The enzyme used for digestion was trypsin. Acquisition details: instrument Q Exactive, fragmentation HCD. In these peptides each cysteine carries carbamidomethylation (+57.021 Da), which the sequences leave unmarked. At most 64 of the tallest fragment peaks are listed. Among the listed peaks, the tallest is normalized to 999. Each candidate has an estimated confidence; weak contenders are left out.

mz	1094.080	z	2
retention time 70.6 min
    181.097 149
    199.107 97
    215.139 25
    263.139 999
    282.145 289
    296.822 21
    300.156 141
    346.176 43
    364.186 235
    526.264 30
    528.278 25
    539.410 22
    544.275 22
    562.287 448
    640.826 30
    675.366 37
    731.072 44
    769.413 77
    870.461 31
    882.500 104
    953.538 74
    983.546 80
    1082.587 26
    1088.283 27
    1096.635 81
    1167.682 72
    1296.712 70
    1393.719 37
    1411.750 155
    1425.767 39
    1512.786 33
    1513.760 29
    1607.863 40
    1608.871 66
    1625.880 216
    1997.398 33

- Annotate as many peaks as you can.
  y(2) +PF at 263.139, y(3) +T at 364.186, y(5) +PT at 562.287, y(6) +L at 675.366, b(2) +LT at 215.139, b(7) at 870.461, b(8) +L at 983.546, b(9) +L at 1096.635, b(10) +A at 1167.682, b(11) +E at 1296.712, b(12) +E at 1425.767, b(13) +S at 1512.786, b(14) +L at 1625.880, y(3)-H2O at 346.176, y(5)-H2O at 544.275, b(14)-H2O at 1607.863, int TP-H2O at 181.097, int TP at 199.107, int TPT-H2O at 282.145, int TPT at 300.156, int PTSK(gg) at 528.278, b(14)-H2O isotope at 1608.871

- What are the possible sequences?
  LTPTSK(gg)QLLAEESLPTTPF
ID confidence: almost certain, 99%
Competing matches: none in contention

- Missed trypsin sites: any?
  There are none.